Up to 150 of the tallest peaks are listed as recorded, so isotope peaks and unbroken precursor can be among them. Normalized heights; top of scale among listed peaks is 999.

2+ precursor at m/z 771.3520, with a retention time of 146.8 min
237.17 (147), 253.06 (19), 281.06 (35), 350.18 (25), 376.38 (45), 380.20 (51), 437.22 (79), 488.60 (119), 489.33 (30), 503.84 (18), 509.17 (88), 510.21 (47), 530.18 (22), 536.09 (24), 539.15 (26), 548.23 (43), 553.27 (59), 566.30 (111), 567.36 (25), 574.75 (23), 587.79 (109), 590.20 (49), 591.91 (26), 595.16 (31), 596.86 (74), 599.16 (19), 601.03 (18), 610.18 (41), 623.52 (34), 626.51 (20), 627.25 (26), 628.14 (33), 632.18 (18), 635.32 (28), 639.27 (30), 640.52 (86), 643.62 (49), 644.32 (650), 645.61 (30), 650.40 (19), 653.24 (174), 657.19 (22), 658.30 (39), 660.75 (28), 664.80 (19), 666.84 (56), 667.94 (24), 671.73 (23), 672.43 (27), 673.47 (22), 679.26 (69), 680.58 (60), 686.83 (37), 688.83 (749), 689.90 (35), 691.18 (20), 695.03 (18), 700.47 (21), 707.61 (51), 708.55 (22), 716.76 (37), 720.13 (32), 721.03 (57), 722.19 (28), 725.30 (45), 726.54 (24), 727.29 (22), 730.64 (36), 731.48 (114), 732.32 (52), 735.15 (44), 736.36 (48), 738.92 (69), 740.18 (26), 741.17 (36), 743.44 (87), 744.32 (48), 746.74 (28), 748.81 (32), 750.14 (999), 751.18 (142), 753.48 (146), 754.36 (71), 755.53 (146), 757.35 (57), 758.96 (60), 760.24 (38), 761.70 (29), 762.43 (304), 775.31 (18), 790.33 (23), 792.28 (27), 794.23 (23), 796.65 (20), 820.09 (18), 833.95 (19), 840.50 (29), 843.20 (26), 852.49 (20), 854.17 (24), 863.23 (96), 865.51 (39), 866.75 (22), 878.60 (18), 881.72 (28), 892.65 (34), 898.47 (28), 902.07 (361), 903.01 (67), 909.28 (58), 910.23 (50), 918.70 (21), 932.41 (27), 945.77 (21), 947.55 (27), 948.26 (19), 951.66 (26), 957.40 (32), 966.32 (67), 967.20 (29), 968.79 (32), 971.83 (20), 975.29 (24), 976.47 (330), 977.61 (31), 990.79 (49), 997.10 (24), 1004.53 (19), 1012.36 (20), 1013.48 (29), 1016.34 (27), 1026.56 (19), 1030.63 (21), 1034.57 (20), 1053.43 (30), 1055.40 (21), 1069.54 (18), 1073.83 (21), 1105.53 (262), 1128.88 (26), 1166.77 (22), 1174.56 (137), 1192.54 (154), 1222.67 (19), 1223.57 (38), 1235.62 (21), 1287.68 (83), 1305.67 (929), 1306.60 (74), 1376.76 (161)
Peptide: [TMT6plex]-GTDEC[Carbamidomethyl]AIESIAM[Oxidation]
Match probability: 99%
Other possibilities: none found
Error: -3.7 ppm; Backbone bonds with an ion: 7 of 11; Protein: Dipeptidyl peptidase 1 (Ctsc, P80067); Measured neutral mass: 1540.689 Da; Specificity: one end was not made by the enzyme
Ion assignments: b10 = 1305.67, b7 = 976.47, prec-18^2 = 762.43, b8 = 1105.53, b11 = 1376.76, b9 = 1192.54, y2 = 237.17, b9-18 = 1174.56, y5 = 566.30, b10-18 = 1287.68, y4 = 437.22, b10 13C = 1306.60, y6 = 679.26, y5-18 = 548.23, b7 13C = 977.61, b5 = 792.28, y5 13C = 567.36, y3 = 350.18

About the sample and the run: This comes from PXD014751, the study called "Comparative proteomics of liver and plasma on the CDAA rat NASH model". Species sampled: Rattus norvegicus. Sample details: strain: Han Wistar (RjHan:WI); time: 12 weeks on diet; diet: CDAA and CSAA animals mixed in one TMT plex. Proteolysis was carried out with trypsin. Spectra were recorded on Orbitrap Fusion Lumos using CID fragmentation. Expect fragment mass errors of up to 0.5 m/z.